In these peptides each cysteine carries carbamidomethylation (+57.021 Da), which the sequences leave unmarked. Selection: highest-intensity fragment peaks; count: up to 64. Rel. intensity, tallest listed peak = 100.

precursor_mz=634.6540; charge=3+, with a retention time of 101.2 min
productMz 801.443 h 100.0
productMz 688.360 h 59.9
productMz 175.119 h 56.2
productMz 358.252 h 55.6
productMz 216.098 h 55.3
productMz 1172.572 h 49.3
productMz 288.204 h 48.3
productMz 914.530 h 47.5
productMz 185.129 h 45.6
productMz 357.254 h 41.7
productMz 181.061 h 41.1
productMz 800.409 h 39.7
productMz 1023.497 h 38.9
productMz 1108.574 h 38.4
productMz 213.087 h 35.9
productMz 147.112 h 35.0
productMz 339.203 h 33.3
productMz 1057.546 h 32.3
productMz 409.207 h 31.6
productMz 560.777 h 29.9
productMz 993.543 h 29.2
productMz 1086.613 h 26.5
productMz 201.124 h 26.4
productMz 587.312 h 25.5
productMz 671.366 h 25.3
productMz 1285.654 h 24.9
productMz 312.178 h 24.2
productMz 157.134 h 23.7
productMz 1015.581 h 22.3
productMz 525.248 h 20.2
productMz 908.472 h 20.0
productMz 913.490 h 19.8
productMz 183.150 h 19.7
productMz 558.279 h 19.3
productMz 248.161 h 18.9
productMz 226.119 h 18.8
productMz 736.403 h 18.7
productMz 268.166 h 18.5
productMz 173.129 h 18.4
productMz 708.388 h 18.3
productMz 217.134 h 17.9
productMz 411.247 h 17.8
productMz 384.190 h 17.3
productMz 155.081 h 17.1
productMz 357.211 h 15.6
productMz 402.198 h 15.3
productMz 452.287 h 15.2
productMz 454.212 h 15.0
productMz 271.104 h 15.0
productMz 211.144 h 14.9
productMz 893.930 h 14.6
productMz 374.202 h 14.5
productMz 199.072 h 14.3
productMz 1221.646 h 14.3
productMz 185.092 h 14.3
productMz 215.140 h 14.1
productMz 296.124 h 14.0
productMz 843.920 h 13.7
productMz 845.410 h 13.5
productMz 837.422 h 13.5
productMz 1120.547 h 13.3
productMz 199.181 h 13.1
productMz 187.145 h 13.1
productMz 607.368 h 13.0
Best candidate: SQGGSSLLDGSLELM[+15.9949]VHR (prob. 0.99)
Molecular formula: C78H132N24O29S
Theoretical neutral mass: 1900.9313 Da
Matched intensity: 28%
Backbone bonds with an ion: 11 of 17
Source protein: Alpha-mannosidase (Man2b1, F7FG85)
Position in protein: 809-826
Species: Rattus norvegicus
Annotation:
175.119: y1+
312.178: y2+
411.247: y3+
558.279: y4+
671.366: y5+
800.409: y6+
913.490: y7+
1057.546: y9+
1172.572: y10+
1285.654: y11+
843.920: y16++
216.098: b2+
845.410: b9+
607.368: y5-CH4SO+
993.543: y9-CH4SO+
1108.574: y10-CH4SO+
199.072: b2-NH3+

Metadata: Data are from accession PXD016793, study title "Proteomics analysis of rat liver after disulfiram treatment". Source species: Rattus norvegicus. Conditions of this sample: strain: Sprague-Dawley; material: liver; treatment: none (standard diet alone); dose: 0 mg/kg body weight; medium: standard diet; time: 12 weeks. The digest was prepared with trypsin. Recorded with HCD fragmentation (instrument: Q Exactive).